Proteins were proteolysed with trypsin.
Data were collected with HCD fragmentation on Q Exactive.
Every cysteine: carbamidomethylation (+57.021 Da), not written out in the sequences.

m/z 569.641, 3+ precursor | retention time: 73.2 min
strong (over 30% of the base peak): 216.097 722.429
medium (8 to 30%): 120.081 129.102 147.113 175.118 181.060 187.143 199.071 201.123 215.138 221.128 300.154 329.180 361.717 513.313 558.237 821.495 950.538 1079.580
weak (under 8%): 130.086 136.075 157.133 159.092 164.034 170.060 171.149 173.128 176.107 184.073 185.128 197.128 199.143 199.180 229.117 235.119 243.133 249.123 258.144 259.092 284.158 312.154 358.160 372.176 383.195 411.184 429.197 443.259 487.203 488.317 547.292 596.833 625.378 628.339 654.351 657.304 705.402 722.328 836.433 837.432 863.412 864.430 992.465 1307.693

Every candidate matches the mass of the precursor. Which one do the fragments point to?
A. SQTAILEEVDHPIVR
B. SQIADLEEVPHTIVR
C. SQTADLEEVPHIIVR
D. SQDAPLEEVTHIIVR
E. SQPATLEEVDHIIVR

Answer: B (SQIADLEEVPHTIVR). Compare the matched b and y ions: 3 for A, 13 for B, 2 for C, 2 for D and 2 for E.

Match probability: 0.99
Peak labels: y1 +R 175.118; y4 +TIV 488.317; y5 +H 625.378; y6 +P 722.429; y6^2+ 361.717; y7 +V 821.495; y8 +E 950.538; y9 +E 1079.580; y10^2+ +L 596.833; y11 +D 1307.693; y11^2+ 654.351; b2 +SQ 216.097; b3 +I 329.180; y6-17 705.402; b2-17 199.071; b3-17 312.154; b4-17 383.195; int(IA-28) 157.133; int(IA) 185.128; int(TI-28) 187.143; int(VP) 197.128; int(DL-28) 201.123; int(TI) 215.138; int(DL) 229.117; int(PH) 235.119; int(LE) 243.133; int(EE) 259.092; int(IAD) 300.154; int(DLE) 358.160; int(LEE) 372.176; int(ADLE) 429.197; int(DLEE) 487.203